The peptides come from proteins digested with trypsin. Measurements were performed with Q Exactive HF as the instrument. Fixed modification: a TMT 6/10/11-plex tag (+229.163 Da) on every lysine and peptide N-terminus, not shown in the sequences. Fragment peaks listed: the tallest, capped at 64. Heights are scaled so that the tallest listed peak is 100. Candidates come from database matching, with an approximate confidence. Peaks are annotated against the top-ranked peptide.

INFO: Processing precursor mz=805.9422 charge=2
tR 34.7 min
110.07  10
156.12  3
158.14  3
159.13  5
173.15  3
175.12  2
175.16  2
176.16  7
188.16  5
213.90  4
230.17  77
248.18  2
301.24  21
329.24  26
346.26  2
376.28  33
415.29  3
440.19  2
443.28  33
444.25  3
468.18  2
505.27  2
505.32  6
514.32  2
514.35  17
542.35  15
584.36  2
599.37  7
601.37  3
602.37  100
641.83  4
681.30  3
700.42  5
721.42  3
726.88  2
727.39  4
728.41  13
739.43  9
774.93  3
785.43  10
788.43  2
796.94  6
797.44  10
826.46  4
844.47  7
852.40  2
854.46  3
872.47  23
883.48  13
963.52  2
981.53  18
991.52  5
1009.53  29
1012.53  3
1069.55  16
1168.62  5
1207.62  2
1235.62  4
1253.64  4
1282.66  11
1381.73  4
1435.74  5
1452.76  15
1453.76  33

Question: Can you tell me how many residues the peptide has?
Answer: Number of residues: 11.

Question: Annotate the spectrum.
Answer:
y1 +K: 376.28
y2 +E: 505.32
y3 +P: 602.37
y4 +H: 739.43
y5 +S: 826.46
y6 +G: 883.48
y7 +E: 1012.53
y8 +G: 1069.55
y9 +V: 1168.62
y10 +N: 1282.66
y10++: 641.83
b1 +V: 329.24
b2 +N: 443.28
b3 +V: 542.35
b4 +G: 599.37
b5 +E: 728.41
b6 +G: 785.43
b7 +S: 872.47
b8 +H: 1009.53
b8++: 505.27
b10 +PE: 1235.62
y3-H2O: 584.36
y4-H2O: 721.42
b7-H2O: 854.46
b8-H2O: 991.52
a1: 301.24
a2: 415.29
a3: 514.35
a5: 700.42
a7: 844.47
a8: 981.53
a10: 1207.62
p-H2O++: 796.94
p-NH3++: 797.44
Imm-H: 110.07
whole tag: 230.17

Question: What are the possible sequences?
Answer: VNVGEGSHPEK, probability 0.99

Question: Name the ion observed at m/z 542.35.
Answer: Ion: b3. m/z: 542.35. Corresponds to the first 3 residues (VNV), charge 1+.

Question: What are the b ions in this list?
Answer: b1, b2, b3, b4, b5, b6, b7, b8 and b10.

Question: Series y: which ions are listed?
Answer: y1, y2, y3, y4, y5, y6, y7, y8, y9 and y10.